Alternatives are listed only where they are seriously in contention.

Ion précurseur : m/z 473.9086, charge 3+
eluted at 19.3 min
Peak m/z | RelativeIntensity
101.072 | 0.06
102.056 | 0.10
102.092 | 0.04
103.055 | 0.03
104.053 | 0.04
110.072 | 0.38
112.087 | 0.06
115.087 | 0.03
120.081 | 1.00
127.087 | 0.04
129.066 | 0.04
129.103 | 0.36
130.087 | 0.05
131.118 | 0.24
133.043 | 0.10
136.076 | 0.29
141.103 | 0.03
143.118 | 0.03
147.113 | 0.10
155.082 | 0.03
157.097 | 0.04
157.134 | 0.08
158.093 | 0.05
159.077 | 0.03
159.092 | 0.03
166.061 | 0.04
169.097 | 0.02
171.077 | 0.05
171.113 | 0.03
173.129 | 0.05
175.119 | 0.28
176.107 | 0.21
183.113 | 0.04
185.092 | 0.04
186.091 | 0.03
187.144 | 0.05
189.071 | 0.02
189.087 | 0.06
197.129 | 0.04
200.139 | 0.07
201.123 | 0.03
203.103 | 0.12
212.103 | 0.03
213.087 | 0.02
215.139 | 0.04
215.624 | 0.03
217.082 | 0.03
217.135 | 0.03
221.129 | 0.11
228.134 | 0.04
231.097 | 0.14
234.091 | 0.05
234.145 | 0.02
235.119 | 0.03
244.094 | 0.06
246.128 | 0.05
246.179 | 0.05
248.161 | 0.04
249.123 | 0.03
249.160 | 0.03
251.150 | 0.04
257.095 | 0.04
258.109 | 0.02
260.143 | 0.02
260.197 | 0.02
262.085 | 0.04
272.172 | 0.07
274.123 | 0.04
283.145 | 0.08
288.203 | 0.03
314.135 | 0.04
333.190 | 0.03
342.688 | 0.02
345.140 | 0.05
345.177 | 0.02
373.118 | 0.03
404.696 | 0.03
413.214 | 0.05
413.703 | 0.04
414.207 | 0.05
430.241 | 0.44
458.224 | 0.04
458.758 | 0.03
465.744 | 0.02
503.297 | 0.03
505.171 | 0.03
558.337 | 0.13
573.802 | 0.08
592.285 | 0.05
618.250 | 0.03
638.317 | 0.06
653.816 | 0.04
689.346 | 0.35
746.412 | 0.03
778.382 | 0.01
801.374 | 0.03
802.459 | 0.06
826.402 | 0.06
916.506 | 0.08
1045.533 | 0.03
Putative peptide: LC(cam)TENLMKPGTR
Probability: 0.99
Molecular formula: C58H102N18O19S2; Theoretical neutral mass: 1418.7010 Da; Explained intensity: 22%; Cleavages seen: 8 of 11; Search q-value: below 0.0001; Source protein: Integrin beta-4 (Itgb4, A2A863); Residues: 829-840; Organism: Mus musculus
Marked peaks: 102.06 -> imm E; 104.05 -> imm M; 112.09 -> imm R-NH3; 133.04 -> imm C(cam); 158.09 -> y1-NH3; 175.12 -> y1; 215.62 -> y4++; 246.13 -> a2; 274.12 -> b2; 333.19 -> y3; 413.21 -> y4-NH3; 430.24 -> y4; 458.76 -> y8++; 558.34 -> y5; 573.80 -> y10++; 653.82 -> y11++; 802.46 -> y7; 916.51 -> y8

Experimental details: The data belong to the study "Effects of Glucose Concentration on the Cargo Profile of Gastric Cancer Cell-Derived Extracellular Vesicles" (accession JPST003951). This sample is of Mus musculus origin. Digested with trypsin. Run on Q Exactive.